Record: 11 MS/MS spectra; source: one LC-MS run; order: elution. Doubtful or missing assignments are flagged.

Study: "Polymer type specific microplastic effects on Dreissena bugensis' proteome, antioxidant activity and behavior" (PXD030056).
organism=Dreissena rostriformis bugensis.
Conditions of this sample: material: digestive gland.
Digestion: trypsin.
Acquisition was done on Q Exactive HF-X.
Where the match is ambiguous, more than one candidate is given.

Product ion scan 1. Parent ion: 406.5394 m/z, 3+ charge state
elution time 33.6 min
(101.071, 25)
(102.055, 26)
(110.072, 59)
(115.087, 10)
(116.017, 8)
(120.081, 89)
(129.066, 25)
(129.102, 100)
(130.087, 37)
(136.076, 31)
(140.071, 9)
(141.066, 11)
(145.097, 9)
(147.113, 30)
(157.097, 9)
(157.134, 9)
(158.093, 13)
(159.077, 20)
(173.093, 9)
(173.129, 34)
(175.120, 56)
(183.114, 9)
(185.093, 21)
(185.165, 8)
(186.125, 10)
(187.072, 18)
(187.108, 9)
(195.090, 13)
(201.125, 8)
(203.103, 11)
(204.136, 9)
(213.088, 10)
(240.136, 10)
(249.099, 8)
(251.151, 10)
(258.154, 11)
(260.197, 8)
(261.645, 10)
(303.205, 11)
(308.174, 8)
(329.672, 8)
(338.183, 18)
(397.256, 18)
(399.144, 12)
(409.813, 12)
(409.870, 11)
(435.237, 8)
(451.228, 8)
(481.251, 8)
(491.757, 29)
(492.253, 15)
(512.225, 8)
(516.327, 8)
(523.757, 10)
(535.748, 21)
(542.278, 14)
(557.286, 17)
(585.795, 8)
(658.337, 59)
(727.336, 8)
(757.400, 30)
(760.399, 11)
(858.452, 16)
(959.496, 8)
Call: AGETTVTC[+57.0215]HLK isolated at M+1
Estimated probability: 0.99
Mods: carbamidomethylation on C8 | Chemical formula: C50H85N15O18S | Calculated monoisotopic mass: 1215.5918 Da | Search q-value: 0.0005 | Measured neutral mass: 1216.596 Da (M+1 peak) | Order not shown by the fragments: A1-G2
Marked peaks: 101.071 (a2), 102.055 (E immonium), 110.072 (H immonium), 129.066 (b2), 129.102 (y1-H2O), 130.087 (y1-NH3), 147.113 (y1), 260.197 (y2), 329.672 (y5²⁺), 397.256 (y3), 399.144 (int. TC[+57.0215]H), 512.225 (int. TC[+57.0215]HL), 535.748 (b10²⁺), 557.286 (y4), 658.337 (y5), 757.400 (y6), 858.452 (y7), 959.496 (y8)

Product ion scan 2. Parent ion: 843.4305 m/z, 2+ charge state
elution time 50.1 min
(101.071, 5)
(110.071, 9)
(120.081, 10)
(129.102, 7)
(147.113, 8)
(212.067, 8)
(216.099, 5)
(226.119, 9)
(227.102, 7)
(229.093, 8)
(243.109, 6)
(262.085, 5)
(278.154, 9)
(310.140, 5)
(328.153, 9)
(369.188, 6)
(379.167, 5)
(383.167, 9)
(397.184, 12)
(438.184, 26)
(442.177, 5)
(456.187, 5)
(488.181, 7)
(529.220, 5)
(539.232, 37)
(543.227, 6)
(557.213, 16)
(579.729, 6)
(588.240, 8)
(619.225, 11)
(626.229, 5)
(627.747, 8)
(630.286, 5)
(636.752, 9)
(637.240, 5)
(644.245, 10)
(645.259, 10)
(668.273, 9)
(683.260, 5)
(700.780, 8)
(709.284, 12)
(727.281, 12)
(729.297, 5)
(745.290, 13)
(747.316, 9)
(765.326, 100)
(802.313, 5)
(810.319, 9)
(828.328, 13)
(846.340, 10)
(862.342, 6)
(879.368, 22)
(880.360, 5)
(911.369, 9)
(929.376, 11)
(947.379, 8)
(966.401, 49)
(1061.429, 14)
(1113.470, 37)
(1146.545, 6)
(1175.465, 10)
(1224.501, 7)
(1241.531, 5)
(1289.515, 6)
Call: GPALTVSQTTVSGHSDK isolated at M+1
Estimated probability: 0.35
Measured neutral mass: 1684.846 Da (M+1 peak)
Marked peaks: 101.071 (Q immonium), 110.071 (H immonium), 129.102 (y1-H2O), 147.113 (y1), 226.119 (b3), 630.286 (y6), 1146.545 (y11)

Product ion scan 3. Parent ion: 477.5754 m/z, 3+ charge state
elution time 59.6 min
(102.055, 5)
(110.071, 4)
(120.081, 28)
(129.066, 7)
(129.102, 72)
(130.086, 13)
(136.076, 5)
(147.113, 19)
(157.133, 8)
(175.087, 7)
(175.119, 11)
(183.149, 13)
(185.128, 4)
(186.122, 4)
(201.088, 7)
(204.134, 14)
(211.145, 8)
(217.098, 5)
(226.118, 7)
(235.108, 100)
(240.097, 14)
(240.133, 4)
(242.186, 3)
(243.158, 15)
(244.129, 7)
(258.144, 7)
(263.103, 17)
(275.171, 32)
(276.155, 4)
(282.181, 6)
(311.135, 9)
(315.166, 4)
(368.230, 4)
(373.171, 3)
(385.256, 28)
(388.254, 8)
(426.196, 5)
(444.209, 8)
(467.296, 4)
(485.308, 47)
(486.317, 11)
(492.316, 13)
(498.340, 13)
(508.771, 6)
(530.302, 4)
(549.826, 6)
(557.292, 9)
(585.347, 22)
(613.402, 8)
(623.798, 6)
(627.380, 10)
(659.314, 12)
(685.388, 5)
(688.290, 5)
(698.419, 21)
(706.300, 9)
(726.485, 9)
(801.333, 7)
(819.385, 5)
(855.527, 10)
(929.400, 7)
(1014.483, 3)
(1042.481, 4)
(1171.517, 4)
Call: IADDDRIDQLEK
Estimated probability: 0.90
Mods: none | Chemical formula: C59H99N17O24 | Calculated monoisotopic mass: 1429.7049 Da | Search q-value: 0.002 | Measured neutral mass: 1429.704 Da | Termini: one end was not made by the enzyme | Order not shown by the fragments: D5-Q9
Marked peaks: 102.055 (E immonium), 129.102 (y1-H2O), 130.086 (y1-NH3), 147.113 (y1), 157.133 (a2), 185.128 (b2), 258.144 (y2-H2O), 276.155 (y2), 508.771 (y8²⁺), 623.798 (y10²⁺), 659.314 (y11²⁺), 1014.483 (a9), 1042.481 (b9)

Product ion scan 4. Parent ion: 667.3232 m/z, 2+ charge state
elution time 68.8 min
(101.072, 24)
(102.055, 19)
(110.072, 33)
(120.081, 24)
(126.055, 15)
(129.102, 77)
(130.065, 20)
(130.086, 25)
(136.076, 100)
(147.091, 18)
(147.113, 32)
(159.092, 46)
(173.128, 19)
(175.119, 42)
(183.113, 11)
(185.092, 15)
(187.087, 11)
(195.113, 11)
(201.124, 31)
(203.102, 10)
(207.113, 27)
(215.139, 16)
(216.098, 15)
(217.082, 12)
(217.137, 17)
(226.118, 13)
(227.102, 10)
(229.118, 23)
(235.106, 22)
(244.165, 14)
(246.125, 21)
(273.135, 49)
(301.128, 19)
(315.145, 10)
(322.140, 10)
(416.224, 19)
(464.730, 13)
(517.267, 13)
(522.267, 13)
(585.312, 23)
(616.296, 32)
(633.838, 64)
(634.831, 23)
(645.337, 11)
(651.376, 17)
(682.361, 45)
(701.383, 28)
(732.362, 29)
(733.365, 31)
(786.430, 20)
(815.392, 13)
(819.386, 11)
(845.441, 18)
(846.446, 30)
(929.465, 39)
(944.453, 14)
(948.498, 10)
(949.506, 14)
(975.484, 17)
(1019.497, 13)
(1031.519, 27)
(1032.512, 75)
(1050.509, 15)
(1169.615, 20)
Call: NWGELSQTPSGR isolated at M+2
Estimated probability: 0.90
Mods: none | Chemical formula: C56H86N18O20 | Calculated monoisotopic mass: 1330.6266 Da | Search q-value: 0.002 | Measured neutral mass: 1332.632 Da (M+2 peak) | Order not shown by the fragments: N1-W2, G3-E4, P9-G11
Marked peaks: 101.072 (Q immonium), 102.055 (E immonium), 159.092 (W immonium), 175.119 (y1), 273.135 (a2), 301.128 (b2), 416.224 (y4), 517.267 (y5), 645.337 (y6), 732.362 (y7), 733.365 (y7 13C), 845.441 (y8), 846.446 (y8 13C), 1031.519 (y10)

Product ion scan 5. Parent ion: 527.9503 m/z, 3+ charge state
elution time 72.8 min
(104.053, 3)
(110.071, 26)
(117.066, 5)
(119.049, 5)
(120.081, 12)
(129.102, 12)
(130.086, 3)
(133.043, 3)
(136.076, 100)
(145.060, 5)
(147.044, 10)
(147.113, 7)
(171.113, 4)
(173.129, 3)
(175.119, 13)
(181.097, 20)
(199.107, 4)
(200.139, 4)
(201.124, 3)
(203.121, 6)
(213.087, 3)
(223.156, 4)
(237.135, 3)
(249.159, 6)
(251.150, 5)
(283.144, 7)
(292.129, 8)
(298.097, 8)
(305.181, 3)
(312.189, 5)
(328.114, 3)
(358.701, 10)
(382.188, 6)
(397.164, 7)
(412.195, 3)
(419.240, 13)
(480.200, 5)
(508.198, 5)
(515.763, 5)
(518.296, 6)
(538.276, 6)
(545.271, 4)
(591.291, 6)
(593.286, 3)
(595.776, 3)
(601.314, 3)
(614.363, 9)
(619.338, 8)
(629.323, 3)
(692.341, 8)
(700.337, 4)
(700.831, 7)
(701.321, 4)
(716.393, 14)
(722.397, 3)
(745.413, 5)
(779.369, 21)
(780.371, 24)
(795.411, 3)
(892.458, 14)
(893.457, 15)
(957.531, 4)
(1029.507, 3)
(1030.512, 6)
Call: GSPFN[-17.0265]VPIAPTVNASK
Estimated probability: 0.35
Measured neutral mass: 1580.829 Da
Marked peaks: 117.066 (a2), 120.081 (F immonium), 129.102 (y1-H2O), 130.086 (y1-NH3), 145.060 (b2), 147.113 (y1), 305.181 (y3), 358.701 (y7²⁺), 518.296 (y5), 619.338 (y6), 716.393 (y7), 795.411 (b8)

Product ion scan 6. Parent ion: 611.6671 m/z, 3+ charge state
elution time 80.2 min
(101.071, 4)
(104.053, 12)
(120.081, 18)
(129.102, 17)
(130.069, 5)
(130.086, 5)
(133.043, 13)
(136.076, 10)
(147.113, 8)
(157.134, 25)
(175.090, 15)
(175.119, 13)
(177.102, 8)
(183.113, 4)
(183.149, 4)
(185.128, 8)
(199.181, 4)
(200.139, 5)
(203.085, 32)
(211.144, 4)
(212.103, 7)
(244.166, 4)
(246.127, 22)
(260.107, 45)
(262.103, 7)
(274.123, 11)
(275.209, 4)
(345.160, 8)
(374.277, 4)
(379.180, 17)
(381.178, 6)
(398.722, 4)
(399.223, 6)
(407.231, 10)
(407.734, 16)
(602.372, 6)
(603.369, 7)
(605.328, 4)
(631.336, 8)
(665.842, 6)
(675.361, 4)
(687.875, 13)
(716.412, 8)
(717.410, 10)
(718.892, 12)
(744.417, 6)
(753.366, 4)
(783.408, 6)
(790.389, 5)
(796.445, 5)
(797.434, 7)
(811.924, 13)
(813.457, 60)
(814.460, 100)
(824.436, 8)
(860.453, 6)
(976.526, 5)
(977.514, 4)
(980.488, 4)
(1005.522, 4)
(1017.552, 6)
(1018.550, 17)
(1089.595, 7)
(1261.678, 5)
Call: ALC[+57.0215]IIGDITKEEDVKK isolated at M+1
Estimated probability: 0.99
Mods: carbamidomethylation on C3 | Chemical formula: C79H138N20O27S | Calculated monoisotopic mass: 1830.9761 Da | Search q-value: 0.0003 | Measured neutral mass: 1831.979 Da (M+1 peak) | Order not shown by the fragments: A1-L2, G6-I8, T9-D13
Marked peaks: 129.102 (y1-H2O), 130.086 (y1-NH3), 133.043 (C(cam) immonium), 147.113 (y1), 157.134 (a2), 185.128 (b2), 275.209 (y2), 345.160 (b3), 374.277 (y3), 605.328 (precursor-H2O³⁺), 631.336 (y11²⁺), 687.875 (y12²⁺), 744.417 (y13²⁺), 824.436 (y14²⁺), 976.526 (y8), 1261.678 (y11)

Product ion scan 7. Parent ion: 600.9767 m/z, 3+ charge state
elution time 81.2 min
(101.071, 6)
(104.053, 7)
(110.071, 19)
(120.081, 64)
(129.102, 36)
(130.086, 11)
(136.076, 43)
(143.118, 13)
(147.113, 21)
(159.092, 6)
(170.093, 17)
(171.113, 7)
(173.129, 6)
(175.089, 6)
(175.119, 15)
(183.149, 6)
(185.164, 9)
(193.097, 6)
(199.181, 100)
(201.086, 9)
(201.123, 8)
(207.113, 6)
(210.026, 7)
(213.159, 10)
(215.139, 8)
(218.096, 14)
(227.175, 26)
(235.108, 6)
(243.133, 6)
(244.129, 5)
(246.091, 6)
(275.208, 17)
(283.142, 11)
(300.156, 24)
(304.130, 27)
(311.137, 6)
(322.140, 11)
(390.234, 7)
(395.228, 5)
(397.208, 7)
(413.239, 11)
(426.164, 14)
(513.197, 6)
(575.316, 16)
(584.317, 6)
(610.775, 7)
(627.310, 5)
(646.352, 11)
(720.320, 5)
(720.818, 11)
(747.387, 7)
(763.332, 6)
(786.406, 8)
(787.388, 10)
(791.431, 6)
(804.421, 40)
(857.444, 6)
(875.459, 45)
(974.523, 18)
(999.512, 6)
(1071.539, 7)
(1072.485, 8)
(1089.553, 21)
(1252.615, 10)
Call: LISSFYDVAGTAGQDKK isolated at M+1
Estimated probability: 0.99
Mods: none | Chemical formula: C80H126N20O27 | Calculated monoisotopic mass: 1798.9101 Da | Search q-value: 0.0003 | Measured neutral mass: 1799.908 Da (M+1 peak) | Order not shown by the fragments: S3-F5, G10-T11, G13-Q14
Marked peaks: 101.071 (Q immonium), 120.081 (F immonium), 129.102 (y1-H2O), 130.086 (y1-NH3), 136.076 (Y immonium), 143.118 (int. VA-CO), 147.113 (y1), 171.113 (int. VA), 173.129 (int. IS-CO), 199.181 (a2), 201.123 (int. IS), 207.113 (int. SF-CO), 227.175 (b2), 235.108 (int. SF), 244.129 (int. DK), 275.208 (y2), 283.142 (int. FY-CO), 304.130 (int. SSF-H2O), 311.137 (int. FY), 322.140 (int. SSF), 390.234 (y3), 426.164 (int. FYD), 513.197 (int. SFYD), 575.316 (y5), 646.352 (y6), 786.406 (y8-H2O), 804.421 (y8), 857.444 (y9-H2O), 875.459 (y9), 974.523 (y10), 1071.539 (y11-H2O), 1089.553 (y11), 1252.615 (y12)

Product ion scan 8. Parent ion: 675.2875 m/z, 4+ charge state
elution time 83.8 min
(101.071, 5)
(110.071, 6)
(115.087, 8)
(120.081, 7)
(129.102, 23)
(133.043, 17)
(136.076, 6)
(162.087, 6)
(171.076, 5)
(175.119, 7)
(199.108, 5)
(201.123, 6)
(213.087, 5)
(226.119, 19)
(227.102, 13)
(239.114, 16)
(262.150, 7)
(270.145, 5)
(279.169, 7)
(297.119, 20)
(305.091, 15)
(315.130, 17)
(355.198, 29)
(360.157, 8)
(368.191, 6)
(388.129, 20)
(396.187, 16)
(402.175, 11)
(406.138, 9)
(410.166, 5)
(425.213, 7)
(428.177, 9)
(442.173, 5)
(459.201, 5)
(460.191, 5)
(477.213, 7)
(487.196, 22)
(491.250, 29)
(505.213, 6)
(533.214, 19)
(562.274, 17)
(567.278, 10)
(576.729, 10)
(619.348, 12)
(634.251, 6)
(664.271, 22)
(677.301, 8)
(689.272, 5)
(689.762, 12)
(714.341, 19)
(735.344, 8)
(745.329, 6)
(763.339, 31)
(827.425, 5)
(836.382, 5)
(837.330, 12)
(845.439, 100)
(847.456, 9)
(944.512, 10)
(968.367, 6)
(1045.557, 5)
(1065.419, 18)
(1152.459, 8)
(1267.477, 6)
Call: THYFDVPQSDVQDSPMC[+71.0371]DHYSR
Estimated probability: 0.35
Measured neutral mass: 2697.121 Da
Marked peaks: 101.071 (Q immonium), 110.071 (H immonium), 120.081 (F immonium), 136.076 (Y immonium), 175.119 (y1), 239.114 (b2), 262.150 (y2), 402.175 (b3), 425.213 (y3), 562.274 (y4), 664.271 (b5), 677.301 (y5), 735.344 (a6), 745.329 (b6-H2O), 763.339 (b6)

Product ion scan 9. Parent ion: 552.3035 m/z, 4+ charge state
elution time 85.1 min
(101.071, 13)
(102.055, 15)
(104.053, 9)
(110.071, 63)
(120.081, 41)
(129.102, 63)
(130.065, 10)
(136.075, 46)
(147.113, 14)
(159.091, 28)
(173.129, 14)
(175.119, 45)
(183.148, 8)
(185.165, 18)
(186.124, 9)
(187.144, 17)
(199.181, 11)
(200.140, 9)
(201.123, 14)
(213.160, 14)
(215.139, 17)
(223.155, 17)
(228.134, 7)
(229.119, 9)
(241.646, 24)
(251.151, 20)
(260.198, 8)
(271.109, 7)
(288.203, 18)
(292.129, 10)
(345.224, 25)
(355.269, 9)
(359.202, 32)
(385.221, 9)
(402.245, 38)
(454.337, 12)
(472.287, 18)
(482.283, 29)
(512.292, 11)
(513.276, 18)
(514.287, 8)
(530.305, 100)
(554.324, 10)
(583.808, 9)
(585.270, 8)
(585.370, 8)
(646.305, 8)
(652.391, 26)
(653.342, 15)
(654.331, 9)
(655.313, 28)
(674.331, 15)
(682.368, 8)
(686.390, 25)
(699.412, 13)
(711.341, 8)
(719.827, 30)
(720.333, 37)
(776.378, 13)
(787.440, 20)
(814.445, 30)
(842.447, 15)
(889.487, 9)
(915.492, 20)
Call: KLLVGSEDYGKDLTGVQNLR isolated at M+1
Estimated probability: 0.99
Mods: none | Chemical formula: C96H161N27O32 | Calculated monoisotopic mass: 2204.1801 Da | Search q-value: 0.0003 | Measured neutral mass: 2205.185 Da (M+1 peak) | Order not shown by the fragments: K1-L3, G5-D8, Y9-D12, G15-V16
Marked peaks: 101.071 (Q immonium), 102.055 (E immonium), 136.075 (Y immonium), 175.119 (y1), 288.203 (y2), 355.269 (b3), 385.221 (y3-NH3), 402.245 (y3), 454.337 (b4), 512.292 (y4-H2O), 513.276 (y4-NH3), 530.305 (y4), 653.342 (b12²⁺), 682.368 (y12²⁺), 686.390 (y6), 787.440 (y7), 842.447 (b8)

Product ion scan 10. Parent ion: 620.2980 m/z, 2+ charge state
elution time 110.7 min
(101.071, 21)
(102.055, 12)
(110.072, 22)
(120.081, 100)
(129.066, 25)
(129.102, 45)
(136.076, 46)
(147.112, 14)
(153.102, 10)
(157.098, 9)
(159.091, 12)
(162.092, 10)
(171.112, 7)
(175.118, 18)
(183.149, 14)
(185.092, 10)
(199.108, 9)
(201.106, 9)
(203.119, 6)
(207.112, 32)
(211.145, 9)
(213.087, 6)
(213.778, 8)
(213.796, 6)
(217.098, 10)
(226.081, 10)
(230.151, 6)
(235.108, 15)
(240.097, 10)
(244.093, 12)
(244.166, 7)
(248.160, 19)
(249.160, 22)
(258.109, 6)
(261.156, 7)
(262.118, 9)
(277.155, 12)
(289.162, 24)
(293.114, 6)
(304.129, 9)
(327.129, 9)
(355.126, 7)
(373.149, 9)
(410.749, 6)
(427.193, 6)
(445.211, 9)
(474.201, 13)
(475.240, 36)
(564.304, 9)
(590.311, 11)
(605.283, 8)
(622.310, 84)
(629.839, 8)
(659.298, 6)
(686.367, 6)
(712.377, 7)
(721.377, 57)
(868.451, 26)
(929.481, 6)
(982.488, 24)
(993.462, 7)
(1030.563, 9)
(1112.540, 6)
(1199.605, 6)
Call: GAENFVFWGGR
Estimated probability: 0.99
Mods: none | Chemical formula: C58H78N16O15 | Calculated monoisotopic mass: 1238.5833 Da | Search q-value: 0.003 | Measured neutral mass: 1238.581 Da | Termini: one end was not made by the enzyme | Order not shown by the fragments: G1-A2
Marked peaks: 101.071 (a2), 102.055 (E immonium), 120.081 (F immonium), 129.066 (b2), 159.091 (W immonium), 175.118 (y1), 226.081 (int. EN-H2O), 240.097 (b3-H2O), 244.093 (int. EN), 258.109 (b3), 262.118 (int. NF), 289.162 (y3), 355.126 (b4-NH3), 475.240 (y4), 605.283 (y5-NH3), 622.310 (y5), 721.377 (y6), 868.451 (y7), 982.488 (y8)

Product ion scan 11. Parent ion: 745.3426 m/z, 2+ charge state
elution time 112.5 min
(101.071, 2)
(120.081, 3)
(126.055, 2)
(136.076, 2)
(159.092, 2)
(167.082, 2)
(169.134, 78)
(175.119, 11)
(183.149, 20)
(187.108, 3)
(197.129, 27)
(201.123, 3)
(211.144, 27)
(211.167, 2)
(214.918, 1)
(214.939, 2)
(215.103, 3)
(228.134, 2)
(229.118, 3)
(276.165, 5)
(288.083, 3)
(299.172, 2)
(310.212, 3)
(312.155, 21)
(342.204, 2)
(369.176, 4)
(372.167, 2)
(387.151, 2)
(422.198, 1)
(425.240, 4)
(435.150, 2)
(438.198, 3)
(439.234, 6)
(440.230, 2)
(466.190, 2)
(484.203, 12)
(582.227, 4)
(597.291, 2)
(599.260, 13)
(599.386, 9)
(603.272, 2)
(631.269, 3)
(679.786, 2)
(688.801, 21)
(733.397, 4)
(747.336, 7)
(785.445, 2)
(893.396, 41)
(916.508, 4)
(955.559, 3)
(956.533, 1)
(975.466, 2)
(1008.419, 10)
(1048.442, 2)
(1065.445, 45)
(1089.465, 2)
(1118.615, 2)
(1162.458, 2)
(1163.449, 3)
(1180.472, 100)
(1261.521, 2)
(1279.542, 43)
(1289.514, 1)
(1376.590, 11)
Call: IPVDGDFFC[+57.0215]YTR
Estimated probability: 0.99
Mods: carbamidomethylation on C9 | Chemical formula: C68H96N16O20S | Calculated monoisotopic mass: 1488.6708 Da | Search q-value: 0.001 | Measured neutral mass: 1488.671 Da | Termini: one end was not made by the enzyme | Order not shown by the fragments: none
Marked peaks: 120.081 (F immonium), 136.076 (Y immonium), 169.134 (int. PV-CO), 175.119 (y1), 183.149 (a2), 187.108 (int. VD-CO), 197.129 (int. PV), 211.144 (b2), 215.103 (int. VD), 276.165 (y2), 288.083 (int. DGD), 310.212 (b3), 312.155 (int. PVD), 369.176 (int. PVDG), 387.151 (int. VDGD), 422.198 (y3-NH3), 425.240 (b4), 435.150 (int. DGDF), 438.198 (y6-H2O²⁺), 439.234 (y3), 484.203 (int. PVDGD), 597.291 (b6), 599.260 (y4), 631.269 (y10-H2O²⁺), 688.801 (y11²⁺), 893.396 (y6), 1008.419 (y7), 1065.445 (y8), 1162.458 (y9-H2O), 1163.449 (y9-NH3), 1180.472 (y9), 1261.521 (y10-H2O), 1279.542 (y10), 1376.590 (y11)